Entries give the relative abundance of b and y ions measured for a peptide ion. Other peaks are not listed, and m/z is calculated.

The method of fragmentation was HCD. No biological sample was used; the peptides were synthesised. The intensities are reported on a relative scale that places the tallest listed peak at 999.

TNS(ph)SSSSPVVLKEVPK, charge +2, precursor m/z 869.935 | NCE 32
[147.11,150] = y1
[216.10,180] = b2
[244.17,999] = y2
[343.23,140] = y3
[383.10,40] = b3
[472.28,90] = y4
[504.83,60] = y9²⁺
[600.37,130] = y5
[678.89,70] = y13²⁺
[1008.65,480] = y9
[1095.68,190] = y10
[1182.71,230] = y11
[1269.74,110] = y12
[1356.77,70] = y13
[1495.70,130] = b14

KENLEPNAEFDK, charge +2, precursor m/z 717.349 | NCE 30
[147.11,118] = y1
[262.14,176] = y2
[409.21,235] = y3
[485.27,59] = b4
[538.25,59] = y4
[614.31,353] = b5
[820.38,999] = y7
[896.45,59] = b8
[949.43,294] = y8
[1025.49,176] = b9
[1062.51,176] = y9
[1172.56,59] = b10
[1176.55,353] = y10
[1287.59,176] = b11
[1305.60,294] = y11

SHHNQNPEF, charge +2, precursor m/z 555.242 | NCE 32
[166.09,140] = y1
[225.10,150] = b2
[302.63,110] = b5²⁺
[359.65,679] = b6²⁺
[362.16,200] = b3
[392.18,420] = y3
[408.18,320] = b7²⁺
[472.70,170] = b8²⁺
[476.20,100] = b4
[604.26,210] = b5
[718.30,999] = b6
[944.40,60] = b8

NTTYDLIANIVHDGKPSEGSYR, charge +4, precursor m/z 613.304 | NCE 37
[175.12,220] = y1
[216.10,350] = b2
[398.19,50] = y7²⁺
[411.53,100] = y11³⁺
[482.24,250] = y4
[490.74,40] = y9²⁺
[548.26,40] = y10²⁺
[611.28,90] = y5
[616.79,599] = y11²⁺
[666.32,280] = y12²⁺
[698.31,210] = y6
[722.86,140] = y13²⁺
[779.88,190] = y14²⁺
[795.36,999] = y7
[815.40,519] = y15²⁺
[821.40,40] = b7
[871.94,210] = y16²⁺
[923.46,100] = y8
[928.49,130] = y17²⁺
[980.48,529] = y9
[986.00,160] = y18²⁺
[1095.51,390] = y10
[1232.57,380] = y11
[1331.63,130] = y12